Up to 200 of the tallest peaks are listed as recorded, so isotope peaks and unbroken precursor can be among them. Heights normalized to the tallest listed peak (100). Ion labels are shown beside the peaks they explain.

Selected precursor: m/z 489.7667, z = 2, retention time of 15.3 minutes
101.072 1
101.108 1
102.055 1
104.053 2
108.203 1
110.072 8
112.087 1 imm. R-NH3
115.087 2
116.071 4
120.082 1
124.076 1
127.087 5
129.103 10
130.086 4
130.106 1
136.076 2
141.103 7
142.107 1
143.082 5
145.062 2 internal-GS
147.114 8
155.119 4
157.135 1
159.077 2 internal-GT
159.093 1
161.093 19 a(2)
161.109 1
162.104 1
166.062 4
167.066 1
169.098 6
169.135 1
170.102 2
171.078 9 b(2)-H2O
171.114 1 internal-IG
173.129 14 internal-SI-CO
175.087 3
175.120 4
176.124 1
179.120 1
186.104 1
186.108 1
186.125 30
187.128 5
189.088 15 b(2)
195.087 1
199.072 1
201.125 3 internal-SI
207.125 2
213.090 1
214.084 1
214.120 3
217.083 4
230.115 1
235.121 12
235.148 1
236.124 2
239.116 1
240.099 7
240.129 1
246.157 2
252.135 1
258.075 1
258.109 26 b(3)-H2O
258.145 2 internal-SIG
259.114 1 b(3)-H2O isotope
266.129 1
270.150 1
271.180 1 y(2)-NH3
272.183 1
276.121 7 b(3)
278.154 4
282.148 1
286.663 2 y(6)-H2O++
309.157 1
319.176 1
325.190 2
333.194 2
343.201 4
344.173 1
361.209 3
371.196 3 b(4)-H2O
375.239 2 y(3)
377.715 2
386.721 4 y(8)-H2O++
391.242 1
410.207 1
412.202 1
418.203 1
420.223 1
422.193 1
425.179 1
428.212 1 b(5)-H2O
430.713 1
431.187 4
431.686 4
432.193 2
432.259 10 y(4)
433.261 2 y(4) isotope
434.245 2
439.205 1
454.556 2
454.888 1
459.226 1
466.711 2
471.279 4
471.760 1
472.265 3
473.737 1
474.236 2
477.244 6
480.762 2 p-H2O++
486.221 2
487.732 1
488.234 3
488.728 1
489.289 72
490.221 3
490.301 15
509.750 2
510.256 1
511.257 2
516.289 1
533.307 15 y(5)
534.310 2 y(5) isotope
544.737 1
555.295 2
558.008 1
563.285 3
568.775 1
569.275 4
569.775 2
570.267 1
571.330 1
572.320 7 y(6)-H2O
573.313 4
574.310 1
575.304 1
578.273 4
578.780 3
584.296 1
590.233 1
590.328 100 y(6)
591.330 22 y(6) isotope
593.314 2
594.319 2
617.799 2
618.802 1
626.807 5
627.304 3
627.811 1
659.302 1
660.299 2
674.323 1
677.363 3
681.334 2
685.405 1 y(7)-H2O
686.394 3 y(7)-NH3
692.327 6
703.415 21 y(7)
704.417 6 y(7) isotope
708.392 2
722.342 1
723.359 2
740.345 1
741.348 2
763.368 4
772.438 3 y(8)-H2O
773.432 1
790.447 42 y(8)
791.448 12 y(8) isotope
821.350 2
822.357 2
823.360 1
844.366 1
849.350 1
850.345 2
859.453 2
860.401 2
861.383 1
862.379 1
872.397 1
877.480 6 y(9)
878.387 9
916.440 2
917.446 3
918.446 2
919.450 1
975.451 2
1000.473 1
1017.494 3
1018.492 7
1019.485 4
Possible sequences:
#1 TSSIGTGSRL (prob. 99%)
Mods: none
Molecular formula: C39H71N13O16
Bonds covered: 7 of 9
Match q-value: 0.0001
From protein: Copper transport outer membrane protein, MctB (SAMN02745219_02225, A0A1M6I6Y3)
Neutral mass: 977.519 Da
Order not shown by the fragments: S8-L10

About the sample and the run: The specimen is from Desulfofundulus sp. TPOSR. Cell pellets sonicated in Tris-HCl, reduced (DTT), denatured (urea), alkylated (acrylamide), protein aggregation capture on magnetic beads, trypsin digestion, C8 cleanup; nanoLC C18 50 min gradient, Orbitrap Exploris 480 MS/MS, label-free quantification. Sample details: strain: TPOSR (DSM 110707); genome: GCF_011393055.1; material: cells; treatment: lactate (20 mM) as electron donor; time: mid-exponential phase. The protein sample was treated with trypsin for digestion. Acquisition: HCD on Orbitrap Exploris 480.